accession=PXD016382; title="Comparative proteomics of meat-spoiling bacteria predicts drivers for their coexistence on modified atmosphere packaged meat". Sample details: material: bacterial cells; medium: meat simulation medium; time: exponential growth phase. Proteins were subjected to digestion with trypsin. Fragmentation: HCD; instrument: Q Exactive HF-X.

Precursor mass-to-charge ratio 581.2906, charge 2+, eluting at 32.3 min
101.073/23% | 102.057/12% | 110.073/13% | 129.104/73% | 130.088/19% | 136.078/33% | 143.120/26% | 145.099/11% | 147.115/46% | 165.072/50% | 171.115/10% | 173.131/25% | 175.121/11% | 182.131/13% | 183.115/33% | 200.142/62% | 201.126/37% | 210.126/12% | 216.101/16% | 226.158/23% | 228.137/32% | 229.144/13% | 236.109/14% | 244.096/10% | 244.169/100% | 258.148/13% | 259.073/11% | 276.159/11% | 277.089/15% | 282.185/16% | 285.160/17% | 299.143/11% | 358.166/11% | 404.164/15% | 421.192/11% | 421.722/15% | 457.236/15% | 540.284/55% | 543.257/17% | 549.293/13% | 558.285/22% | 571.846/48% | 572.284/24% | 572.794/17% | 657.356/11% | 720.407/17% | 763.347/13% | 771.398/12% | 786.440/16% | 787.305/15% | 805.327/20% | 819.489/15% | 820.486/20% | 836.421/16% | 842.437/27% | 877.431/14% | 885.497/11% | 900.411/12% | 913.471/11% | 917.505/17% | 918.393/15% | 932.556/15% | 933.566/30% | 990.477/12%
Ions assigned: 147.115 [y1 +K], 244.169 [y2 +P], 885.497 [y7], 277.089 [b2 +EM[Oxidation]], 805.327 [b6], 129.104 [y1-H2O], 130.088 [y1-NH3], 226.158 [y2-H2O], 900.411 [b7-H2O], 102.057 [a1], 549.293 [parent-CH4SO²⁺], 572.284 [parent-H2O²⁺], 110.073 [H immonium], 136.078 [Y immonium]
Best candidate: EM[Oxidation]VHEYLPK, probability 99%
Modifications: oxidation on M2; Elemental formula: C52H80N12O16S; Calculated mass: 1160.5536 Da; Precursor mass error: +11.2 ppm; Share of listed intensity explained: 30%; Cleavages seen: 4 of 8; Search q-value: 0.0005; Residues the ladder does not order: E1-M2, V3-Y6